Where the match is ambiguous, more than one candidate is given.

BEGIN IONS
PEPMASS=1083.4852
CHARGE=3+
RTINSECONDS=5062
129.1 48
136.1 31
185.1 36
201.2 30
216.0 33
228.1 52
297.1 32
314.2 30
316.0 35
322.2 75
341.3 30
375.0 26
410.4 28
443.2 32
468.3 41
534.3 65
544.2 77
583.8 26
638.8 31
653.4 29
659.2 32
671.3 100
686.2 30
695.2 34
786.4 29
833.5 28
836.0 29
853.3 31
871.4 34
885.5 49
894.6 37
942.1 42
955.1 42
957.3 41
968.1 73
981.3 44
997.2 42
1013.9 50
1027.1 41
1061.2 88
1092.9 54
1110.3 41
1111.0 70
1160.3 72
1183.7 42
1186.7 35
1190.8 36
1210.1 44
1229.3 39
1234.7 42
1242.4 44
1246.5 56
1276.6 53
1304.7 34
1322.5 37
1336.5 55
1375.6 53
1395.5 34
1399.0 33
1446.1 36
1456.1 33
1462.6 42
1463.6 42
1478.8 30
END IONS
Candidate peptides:
1) LNSQGDDAEVVGEEEDVSVYDIVDHPDFR (confidence 0.99)
Calculated monoisotopic mass: 3247.4429 Da | Error: -2.8 ppm | Explained intensity: 33% | Protein: (E3-independent) E2 ubiquitin-conjugating enzyme (ube2o.S, A0A1L8EMX4) | Taxon: Xenopus laevis | Neutral mass: 3247.434 Da
Fragment matches:
  136.1 imm Y
  228.1 b(2)
  322.2 y(2)
  443.2 b(4)
  534.3 y(4)
  638.8 y(10) 2+
  653.4 y(5)-H2O
  671.3 y(5)
  786.4 y(6)
  885.5 y(7)
  968.1 y(16) 2+
  1061.2 y(18) 2+
  1160.3 y(20) 2+
  1276.6 y(10)
  1375.6 y(11)
  1462.6 y(12)
  1463.6 y(12) isotope

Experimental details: Species of origin: Xenopus laevis. Experimental condition: material: egg extract; extract: biotinylated H3.3 N-terminal tail peptide pull-down, streptavidin beads. Cleaved with trypsin. Precursors were fragmented using HCD; instrument: Orbitrap Fusion. Fragments were measured at unit resolution, so match them within 0.5 m/z.